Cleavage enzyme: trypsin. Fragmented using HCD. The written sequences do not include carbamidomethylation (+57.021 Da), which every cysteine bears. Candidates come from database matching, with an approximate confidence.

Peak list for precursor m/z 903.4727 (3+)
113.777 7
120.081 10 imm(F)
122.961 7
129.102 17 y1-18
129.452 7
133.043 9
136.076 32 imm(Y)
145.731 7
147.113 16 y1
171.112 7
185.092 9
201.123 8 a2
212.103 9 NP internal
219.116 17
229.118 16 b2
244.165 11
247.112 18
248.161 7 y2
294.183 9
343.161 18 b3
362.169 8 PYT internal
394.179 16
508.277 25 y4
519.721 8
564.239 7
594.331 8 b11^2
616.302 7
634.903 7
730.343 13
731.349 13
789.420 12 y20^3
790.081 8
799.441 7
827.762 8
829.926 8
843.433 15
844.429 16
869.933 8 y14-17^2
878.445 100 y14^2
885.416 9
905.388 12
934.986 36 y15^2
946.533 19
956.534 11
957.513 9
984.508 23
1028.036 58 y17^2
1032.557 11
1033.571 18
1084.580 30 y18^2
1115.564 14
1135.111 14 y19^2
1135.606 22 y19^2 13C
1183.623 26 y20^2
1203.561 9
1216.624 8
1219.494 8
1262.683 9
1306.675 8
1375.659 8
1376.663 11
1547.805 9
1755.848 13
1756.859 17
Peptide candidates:
- LDNPTLSVLPHDFLRPQQEPYTK - almost certain
PTMs: none
Elemental formula: C123H190N32O37
Bonds covered: 11 of 22
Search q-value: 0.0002